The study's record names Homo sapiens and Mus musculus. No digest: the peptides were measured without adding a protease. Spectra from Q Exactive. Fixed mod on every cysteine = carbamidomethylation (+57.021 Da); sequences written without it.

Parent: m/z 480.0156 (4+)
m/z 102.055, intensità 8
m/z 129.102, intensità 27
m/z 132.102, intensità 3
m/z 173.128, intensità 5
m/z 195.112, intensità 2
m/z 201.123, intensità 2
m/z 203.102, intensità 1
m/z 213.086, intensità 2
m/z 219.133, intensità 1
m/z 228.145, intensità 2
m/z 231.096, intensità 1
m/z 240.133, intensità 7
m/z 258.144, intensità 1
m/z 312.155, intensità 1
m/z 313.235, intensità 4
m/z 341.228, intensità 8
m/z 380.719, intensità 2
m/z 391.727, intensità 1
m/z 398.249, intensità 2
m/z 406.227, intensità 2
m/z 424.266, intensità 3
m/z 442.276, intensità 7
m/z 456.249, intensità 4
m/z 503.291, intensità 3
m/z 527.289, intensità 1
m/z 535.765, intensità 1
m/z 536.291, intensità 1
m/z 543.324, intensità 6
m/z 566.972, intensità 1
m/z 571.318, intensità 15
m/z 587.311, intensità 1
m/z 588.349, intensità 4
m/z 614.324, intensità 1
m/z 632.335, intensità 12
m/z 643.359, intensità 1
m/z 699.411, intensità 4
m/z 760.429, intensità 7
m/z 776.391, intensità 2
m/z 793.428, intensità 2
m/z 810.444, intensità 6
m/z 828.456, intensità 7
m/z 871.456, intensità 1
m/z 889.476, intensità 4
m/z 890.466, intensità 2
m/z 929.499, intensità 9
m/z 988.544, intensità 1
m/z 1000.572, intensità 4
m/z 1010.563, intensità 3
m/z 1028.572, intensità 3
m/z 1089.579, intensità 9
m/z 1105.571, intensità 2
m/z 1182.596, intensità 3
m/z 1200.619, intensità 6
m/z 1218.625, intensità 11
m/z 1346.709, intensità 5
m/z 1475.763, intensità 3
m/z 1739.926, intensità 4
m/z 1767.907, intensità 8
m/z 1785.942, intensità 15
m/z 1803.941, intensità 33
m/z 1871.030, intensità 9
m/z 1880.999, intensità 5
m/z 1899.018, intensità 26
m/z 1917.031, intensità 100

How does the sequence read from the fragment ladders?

Neutral mass 1916.033 Da (precursor m/z 480.0156, 4+).

y fragments, read from the C-terminus, starting with one water and one proton (19.018):
y1 132.102: +113.084 = L/I
y2 219.133: +87.031 = S
y4 503.291: +284.158 = a mass that would fit Q + R
y5 632.335: +129.044 = E
y6 760.429: +128.094 = K
y7 889.476: +129.047 = E
y8 988.544: +99.068 = V
y9 1089.579: +101.035 = T
y10 1218.625: +129.046 = E
y11 1346.709: +128.084 = K
y12 1475.763: +129.054 = E
Remainder from the last y ion to MH+: 441.28 = residues left unassigned

The b series is read from the N-terminus and starts from a proton (1.007):
b2 228.145: +227.138 = a mass that would fit A + R, or L/I + N, or Q + V
b3 341.228: +113.083 = L/I
b4 442.276: +101.048 = T
b5 571.318: +129.042 = E
b6 699.411: +128.093 = K
b7 828.456: +129.045 = E
b8 929.499: +101.043 = T
b9 1028.572: +99.073 = V
b(n) 1785.942: +757.370 = residues left unassigned
Whole peptide (MH+, less water) minus the last b ion: 113.09 = L/I

That gives [gap 227.138]LTEKETVEKE[gap 284.158]SL; these steps do not settle the rest. Any L could be I.

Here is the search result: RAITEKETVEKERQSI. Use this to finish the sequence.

RA accounts for the 227.138 gap (calc. 227.138).
RQ accounts for the 284.158 gap (calc. 284.160).
Total: 1916.033 Da calculated, 1916.033 Da from the precursor.

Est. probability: 99%
Assignments:
E immonium	102.055
y1	132.102
y2-H2O	201.123
y2	219.133
b2	228.145
a3	313.235
b3	341.228
y6²⁺	380.719
b4-H2O	424.266
b4	442.276
b8-H2O²⁺	456.249
y4	503.291
y9-H2O²⁺	536.291
a5	543.324
b14³⁺	566.972
b5	571.318
y5-H2O	614.324
y5	632.335
b11²⁺	643.359
b6	699.411
y6	760.429
b7-H2O	810.444
b7	828.456
y7-H2O	871.456
y7	889.476
b8	929.499
y8	988.544
a9	1000.572
b9-H2O	1010.563
b9	1028.572
y9	1089.579
y10-H2O	1200.619
y10	1218.625
y11	1346.709
y12	1475.763
b15	1785.942
prec	1917.031